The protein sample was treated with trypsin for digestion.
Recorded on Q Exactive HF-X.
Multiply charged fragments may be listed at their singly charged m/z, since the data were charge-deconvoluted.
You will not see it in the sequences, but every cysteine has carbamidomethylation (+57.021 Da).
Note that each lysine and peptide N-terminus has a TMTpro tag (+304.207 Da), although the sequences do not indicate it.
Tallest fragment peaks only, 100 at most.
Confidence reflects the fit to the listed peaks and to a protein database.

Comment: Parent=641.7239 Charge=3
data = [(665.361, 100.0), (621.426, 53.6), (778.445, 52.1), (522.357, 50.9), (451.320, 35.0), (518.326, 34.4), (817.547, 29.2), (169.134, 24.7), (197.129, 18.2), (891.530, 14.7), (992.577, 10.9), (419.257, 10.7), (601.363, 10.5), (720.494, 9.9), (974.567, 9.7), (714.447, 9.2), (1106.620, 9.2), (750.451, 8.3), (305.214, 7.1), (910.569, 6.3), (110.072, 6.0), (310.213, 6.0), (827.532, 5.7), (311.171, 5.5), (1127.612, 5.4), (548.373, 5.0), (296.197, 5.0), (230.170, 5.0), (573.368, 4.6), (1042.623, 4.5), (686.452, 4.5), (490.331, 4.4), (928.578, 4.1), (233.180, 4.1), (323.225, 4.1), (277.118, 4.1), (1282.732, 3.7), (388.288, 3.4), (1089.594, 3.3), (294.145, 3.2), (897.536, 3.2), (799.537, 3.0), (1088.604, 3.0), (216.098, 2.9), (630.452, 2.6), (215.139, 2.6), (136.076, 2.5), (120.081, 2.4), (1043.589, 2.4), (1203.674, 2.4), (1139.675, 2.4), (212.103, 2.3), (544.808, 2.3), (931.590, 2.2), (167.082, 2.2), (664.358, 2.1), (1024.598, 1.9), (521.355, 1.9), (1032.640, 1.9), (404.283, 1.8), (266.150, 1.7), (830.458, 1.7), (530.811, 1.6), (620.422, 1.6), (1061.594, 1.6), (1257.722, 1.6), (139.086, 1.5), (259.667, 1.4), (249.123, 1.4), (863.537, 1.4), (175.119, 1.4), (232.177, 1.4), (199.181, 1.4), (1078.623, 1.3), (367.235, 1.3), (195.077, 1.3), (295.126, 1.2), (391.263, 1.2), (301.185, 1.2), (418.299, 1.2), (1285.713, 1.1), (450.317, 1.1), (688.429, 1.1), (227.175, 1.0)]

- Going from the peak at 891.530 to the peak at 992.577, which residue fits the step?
  Observed 101.047, residue mass 101.048, matched to threonine (T).

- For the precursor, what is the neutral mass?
  Evaluating 3 × (m/z − 1.00728) gives 1922.150 Da.

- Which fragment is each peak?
  b3: 665.361
y3: 621.426
b4: 778.445
y2: 522.357
y1: 451.320
b2: 518.326
y5: 817.547
internal-PV-CO: 169.134
internal-PV: 197.129
b5: 891.530
b6: 992.577
b1: 419.257
b3-CH4SO: 601.363
y4: 720.494
b6-H2O: 974.567
b4-CH4SO: 714.447
b7: 1106.620
a4: 750.451
cleaved tag: 305.214
b5-CH4SO: 827.532
internal-NPV: 311.171
internal-PVV: 296.197
y8²⁺: 573.368
b7-CH4SO: 1042.623
a2: 490.331
b6-CH4SO: 928.578
b7-NH3: 1089.594
b7-H2O: 1088.604
internal-TN: 216.098
internal-LT: 215.139
b8: 1203.674
b8-CH4SO: 1139.675
internal-NP: 212.103
y6: 931.590
y7: 1032.640
a5: 863.537
internal-IL-CO: 199.181
a7: 1078.623
internal-PVVA: 367.235
a1: 391.263
b9-NH3: 1285.713
internal-IL: 227.175

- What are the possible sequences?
  NVM[+15.9949]ILTNPVVAK, probability 0.99